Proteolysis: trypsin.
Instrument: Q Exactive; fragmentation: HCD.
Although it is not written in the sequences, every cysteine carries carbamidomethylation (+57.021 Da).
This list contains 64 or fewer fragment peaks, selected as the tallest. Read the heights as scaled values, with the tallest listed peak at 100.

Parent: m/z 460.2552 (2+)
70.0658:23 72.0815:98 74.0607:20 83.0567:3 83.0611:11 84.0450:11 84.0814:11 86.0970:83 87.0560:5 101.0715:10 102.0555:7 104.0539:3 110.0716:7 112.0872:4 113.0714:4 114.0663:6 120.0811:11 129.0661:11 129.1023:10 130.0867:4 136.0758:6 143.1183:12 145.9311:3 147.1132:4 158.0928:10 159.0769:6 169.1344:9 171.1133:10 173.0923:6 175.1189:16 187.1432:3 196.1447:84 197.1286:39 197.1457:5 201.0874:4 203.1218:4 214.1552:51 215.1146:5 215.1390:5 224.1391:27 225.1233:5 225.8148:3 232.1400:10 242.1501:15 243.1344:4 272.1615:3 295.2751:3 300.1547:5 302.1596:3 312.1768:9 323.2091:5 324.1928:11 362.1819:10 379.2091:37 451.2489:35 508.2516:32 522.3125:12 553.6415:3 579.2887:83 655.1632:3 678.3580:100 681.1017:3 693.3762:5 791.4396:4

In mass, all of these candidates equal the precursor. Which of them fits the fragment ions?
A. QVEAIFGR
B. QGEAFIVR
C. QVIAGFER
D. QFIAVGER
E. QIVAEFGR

E, i.e. QIVAEFGR. Series b and y, matched ions: 4 for A, 2 for B, 4 for C, 2 for D and 8 for E.

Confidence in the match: firm, 99%
Annotated peaks: [(72.0815, "Imm-V"), (84.0450, "Imm-E-H2O"), (86.0970, "Imm-L/I"), (101.0715, "a1"), (102.0555, "Imm-E"), (112.0872, "Imm-R-NH3"), (120.0811, "Imm-F"), (143.1183, "internal VA-CO"), (158.0928, "y1-NH3"), (171.1133, "internal VA"), (173.0923, "internal AE-CO"), (175.1189, "y1"), (201.0874, "internal AE"), (214.1552, "a2"), (215.1146, "y2-NH3"), (224.1391, "b2-H2O"), (225.1233, "b2-NH3"), (232.1400, "y2"), (242.1501, "b2"), (300.1547, "internal VAE"), (323.2091, "b3-H2O"), (324.1928, "b3-NH3"), (362.1819, "y3-NH3"), (379.2091, "y3"), (451.2489, "precursor-H2O^2+"), (508.2516, "y4"), (579.2887, "y5"), (678.3580, "y6"), (791.4396, "y7")]